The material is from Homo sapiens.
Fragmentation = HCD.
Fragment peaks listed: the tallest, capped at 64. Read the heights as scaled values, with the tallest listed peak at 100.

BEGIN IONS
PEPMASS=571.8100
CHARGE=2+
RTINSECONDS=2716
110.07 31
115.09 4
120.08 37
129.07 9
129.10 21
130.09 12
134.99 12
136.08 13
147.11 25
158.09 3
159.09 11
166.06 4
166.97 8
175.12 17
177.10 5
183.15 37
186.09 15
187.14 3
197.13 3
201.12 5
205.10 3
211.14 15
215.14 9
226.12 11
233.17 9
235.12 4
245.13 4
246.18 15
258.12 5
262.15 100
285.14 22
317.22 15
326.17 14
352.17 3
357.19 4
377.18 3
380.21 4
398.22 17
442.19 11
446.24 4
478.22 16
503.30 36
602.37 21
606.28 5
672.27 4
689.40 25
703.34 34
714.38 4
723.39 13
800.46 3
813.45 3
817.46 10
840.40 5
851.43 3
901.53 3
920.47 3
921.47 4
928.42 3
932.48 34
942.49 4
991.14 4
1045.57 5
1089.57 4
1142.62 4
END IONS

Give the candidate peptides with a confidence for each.
PLDQSVWAVK
Confidence: 90%
Could also be: none close

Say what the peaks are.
[(183.15, "a2"), (503.30, "y4"), (932.48, "y8"), (147.11, "y1"), (689.40, "y6"), (602.37, "y5"), (129.10, "y1-H2O"), (211.14, "b2"), (246.18, "y2"), (317.22, "y3"), (326.17, "b3"), (130.09, "y1-NH3"), (159.09, "imm(W)"), (817.46, "y7"), (1045.57, "y9"), (357.19, "int. VWA"), (1142.62, "precursor")]

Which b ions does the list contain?
b2 and b3.

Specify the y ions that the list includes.
y1, y2, y3, y4, y5, y6, y7, y8 and y9.

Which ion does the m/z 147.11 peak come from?
The signal at m/z 147.11 is annotated y1: the last residue (K), charge 1+.